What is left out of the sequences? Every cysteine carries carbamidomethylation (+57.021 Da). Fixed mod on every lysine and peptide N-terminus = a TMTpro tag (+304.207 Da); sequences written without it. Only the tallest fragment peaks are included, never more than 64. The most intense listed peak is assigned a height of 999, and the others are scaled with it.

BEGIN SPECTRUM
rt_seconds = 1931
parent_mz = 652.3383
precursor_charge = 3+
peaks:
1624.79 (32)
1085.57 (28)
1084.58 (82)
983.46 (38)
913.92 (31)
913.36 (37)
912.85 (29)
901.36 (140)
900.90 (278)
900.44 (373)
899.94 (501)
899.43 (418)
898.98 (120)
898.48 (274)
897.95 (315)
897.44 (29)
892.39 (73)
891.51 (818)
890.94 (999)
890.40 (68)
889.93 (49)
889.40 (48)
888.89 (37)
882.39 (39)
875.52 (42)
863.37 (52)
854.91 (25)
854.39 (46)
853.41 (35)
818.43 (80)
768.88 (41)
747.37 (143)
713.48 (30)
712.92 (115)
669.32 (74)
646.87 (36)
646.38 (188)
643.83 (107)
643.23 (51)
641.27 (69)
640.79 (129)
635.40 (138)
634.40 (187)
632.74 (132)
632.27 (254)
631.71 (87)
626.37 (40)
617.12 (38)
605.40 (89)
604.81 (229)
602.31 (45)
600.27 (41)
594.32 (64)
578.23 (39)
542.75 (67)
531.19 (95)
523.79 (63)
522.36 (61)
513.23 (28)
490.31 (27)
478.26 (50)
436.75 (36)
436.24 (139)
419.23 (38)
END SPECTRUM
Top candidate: NAQEAHEAIRPSGDR
Chance of being right: 99%
Next best: n/a
Modifications: only the fixed ones; Elemental formula: C74[13C]7H132N26[15N]2O28; Monoisotopic mass: 1953.9941 Da; Bond coverage: 9 of 14; Organism: Streptomyces formicae
Interpreted peaks:
- b1, 419.23
- y8++, 436.24
- b6++, 478.26
- b2, 490.31
- y5, 531.19
- b7++, 542.75
- b8++, 578.23
- b3-H2O, 600.27
- y11++, 604.81
- prec-H2O+++, 646.38
- b10++, 712.92
- b4, 747.37
- y14++, 768.88
- b5, 818.43
- y8-H2O, 853.41
- y8-NH3, 854.39
- b14++, 890.94
- y9-NH3, 983.46
- b7, 1084.58
- b7 M+1, 1085.57

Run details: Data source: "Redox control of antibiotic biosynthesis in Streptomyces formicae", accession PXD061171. Sample from Streptomyces formicae. The study examines how the formicamycin biosynthetic gene cluster in Streptomyces formicae is regulated by its pathway-specific regulators, including the redox-sensitive MarR-family repressor ForJ. Whole-cell proteomics compared wild type with a forJ deletion mutant grown on solid medium, using TMT16plex multiplexing with high-pH reversed-phase fractionation. Conditions of this sample: material: whole-cell biomass; medium: SFM agar; time: 5 days growth. Enzyme: trypsin. Acquisition details: instrument Orbitrap Eclipse, fragmentation CID. Fragments were measured at unit resolution, so match them within 0.5 m/z.